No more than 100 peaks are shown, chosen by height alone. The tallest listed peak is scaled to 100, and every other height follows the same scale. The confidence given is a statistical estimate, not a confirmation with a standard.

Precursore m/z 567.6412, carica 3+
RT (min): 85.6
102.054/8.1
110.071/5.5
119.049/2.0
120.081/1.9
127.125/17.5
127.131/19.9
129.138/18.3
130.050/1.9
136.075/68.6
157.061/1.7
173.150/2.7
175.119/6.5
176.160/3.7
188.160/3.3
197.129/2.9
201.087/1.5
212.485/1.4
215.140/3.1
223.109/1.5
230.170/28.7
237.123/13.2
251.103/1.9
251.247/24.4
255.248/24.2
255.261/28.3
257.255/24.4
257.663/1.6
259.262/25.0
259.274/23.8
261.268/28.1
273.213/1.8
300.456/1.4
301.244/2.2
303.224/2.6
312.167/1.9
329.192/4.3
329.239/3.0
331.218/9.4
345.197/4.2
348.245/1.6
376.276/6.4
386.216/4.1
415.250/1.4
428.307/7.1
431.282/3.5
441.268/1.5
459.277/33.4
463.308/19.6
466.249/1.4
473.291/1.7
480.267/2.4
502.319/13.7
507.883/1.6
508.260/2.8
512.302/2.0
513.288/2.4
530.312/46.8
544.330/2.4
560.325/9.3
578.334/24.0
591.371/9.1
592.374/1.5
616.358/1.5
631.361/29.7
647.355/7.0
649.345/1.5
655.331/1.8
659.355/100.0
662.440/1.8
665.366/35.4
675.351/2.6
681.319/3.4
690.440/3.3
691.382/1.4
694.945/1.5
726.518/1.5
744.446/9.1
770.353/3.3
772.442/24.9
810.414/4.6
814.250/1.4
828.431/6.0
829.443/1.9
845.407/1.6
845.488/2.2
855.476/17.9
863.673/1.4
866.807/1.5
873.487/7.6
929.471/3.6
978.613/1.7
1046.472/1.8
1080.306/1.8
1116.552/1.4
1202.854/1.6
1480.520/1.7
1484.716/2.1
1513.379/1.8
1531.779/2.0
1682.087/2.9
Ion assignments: 376.276 [y1], 463.308 [y2], 578.334 [y3], 665.366 [y4], 828.431 [y5], 929.471 [y6], 331.218 [b1], 459.277 [b2], 530.312 [b3], 659.355 [b4], 772.442 [b5], 873.487 [b6], 560.325 [y3-H2O], 647.355 [y4-H2O], 810.414 [y5-H2O], 441.268 [b2-H2O], 512.302 [b3-H2O], 513.288 [b3-NH3], 855.476 [b6-H2O], 303.224 [a1], 431.282 [a2], 502.319 [a3], 631.361 [a4], 744.446 [a5], 845.488 [a6], 197.129 [internal IT-H2O], 201.087 [internal AE], 215.140 [internal IT], 223.109 [internal YS-CO], 251.103 [internal YS], 102.054 [immonium E], 136.075 [immonium Y], 230.170 [whole tag], 127.125 [reporter], 127.131 [reporter], 129.138 [reporter]
ID: [+229.1629]-TQAEITYSDSK[+229.1629] [99%]
Chemical formula: C68[13C]8H123N15[15N]2O26; Calculated monoisotopic mass: 1699.9034 Da; Mass error: -1.0 ppm; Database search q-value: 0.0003; Precursor neutral mass: 1699.902 Da; Stretches of unproven order: none

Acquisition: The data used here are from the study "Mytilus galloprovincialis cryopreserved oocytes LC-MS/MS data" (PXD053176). The biological source of the sample is Mytilus galloprovincialis. Recorded for this sample: material: oocytes; multiplexed conditions: seawater control, DMSO 1.5 M, ethylene glycol 1.5 M, each cryoprotectant with flash freezing or monitored slow freezing; fraction: 3. Protein digestion was performed with trypsin. Which instrument? LTQ Orbitrap Elite.